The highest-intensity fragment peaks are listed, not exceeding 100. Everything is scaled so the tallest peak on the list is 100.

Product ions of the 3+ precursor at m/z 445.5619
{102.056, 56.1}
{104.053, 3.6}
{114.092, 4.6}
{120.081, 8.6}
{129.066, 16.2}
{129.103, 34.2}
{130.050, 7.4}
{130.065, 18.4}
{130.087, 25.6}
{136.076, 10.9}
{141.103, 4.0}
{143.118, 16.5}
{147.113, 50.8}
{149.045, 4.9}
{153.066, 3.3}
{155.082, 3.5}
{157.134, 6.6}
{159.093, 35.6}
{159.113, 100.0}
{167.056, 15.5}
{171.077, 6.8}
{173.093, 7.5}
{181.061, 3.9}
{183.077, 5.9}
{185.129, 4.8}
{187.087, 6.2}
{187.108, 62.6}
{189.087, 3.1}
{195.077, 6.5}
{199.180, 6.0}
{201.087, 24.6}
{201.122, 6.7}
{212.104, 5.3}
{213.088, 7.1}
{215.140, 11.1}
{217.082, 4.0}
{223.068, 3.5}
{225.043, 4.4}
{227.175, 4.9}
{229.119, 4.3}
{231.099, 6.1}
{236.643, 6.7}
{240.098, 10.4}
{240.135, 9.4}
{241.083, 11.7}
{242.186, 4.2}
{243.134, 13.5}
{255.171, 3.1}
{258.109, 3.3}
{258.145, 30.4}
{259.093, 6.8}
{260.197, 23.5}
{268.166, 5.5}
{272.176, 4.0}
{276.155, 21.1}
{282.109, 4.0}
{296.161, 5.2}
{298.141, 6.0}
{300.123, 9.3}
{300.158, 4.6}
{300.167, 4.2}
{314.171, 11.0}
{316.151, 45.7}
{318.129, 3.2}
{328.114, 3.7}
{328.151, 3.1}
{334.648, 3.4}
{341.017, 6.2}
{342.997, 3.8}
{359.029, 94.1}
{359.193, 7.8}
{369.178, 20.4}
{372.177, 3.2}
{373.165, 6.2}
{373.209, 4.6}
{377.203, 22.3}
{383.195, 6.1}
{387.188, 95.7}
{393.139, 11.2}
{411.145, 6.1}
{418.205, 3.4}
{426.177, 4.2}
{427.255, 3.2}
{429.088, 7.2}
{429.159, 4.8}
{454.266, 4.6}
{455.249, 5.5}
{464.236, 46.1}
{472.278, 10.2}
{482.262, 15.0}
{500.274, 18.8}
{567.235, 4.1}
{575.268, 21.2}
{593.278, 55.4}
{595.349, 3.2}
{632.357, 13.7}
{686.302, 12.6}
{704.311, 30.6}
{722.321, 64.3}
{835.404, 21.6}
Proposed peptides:
1. SVEAILEESTEK | secure, 99%
Molecular formula: C56H95N13O24 | Theoretical neutral mass: 1333.6613 Da | Error: +1.9 ppm | Explained intensity: 69% | Bonds covered: 10 of 11 | Taxon: Homo sapiens
Ions assigned: 147.113 [y1], 276.155 [y2], 377.203 [y3], 464.236 [y4], 593.278 [y5], 722.321 [y6], 835.404 [y7], 418.205 [y7++], 187.108 [b2], 316.151 [b3], 387.188 [b4], 500.274 [b5], 129.103 [y1-H2O], 130.087 [y1-NH3], 258.145 [y2-H2O], 359.193 [y3-H2O], 575.268 [y5-H2O], 704.311 [y6-H2O], 298.141 [b3-H2O], 369.178 [b4-H2O], 482.262 [b5-H2O], 595.349 [b6-H2O], 159.113 [a2], 472.278 [a5], 157.134 [AI-CO internal], 171.077 [ST-H2O internal], 173.093 [EA-CO internal], 183.077 [EA-H2O internal], 185.129 [AI internal], 189.087 [ST internal], 199.180 [IL-CO internal], 201.087 [EA internal], 201.122 [VE-CO internal], 213.088 [TE-H2O internal], 215.140 [LE-CO internal], 217.082 [ES internal], 227.175 [IL internal], 229.119 [VE internal], 231.099 [TE internal], 241.083 [EE-H2O internal], 243.134 [LE internal], 259.093 [EE internal], 296.161 [EAI-H2O internal], 300.158 [VEA internal], 314.171 [EAI internal], 318.129 [EST internal], 372.177 [LEE internal], 427.255 [EAIL internal], 102.056 [imm E]

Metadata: The analysed material came from Homo sapiens. Recorded for this sample: material: colorectal tissue, microdissected cells (FFPE); clinical group: adenoma. Proteins were cut into peptides with trypsin. The fragmentation method was HCD.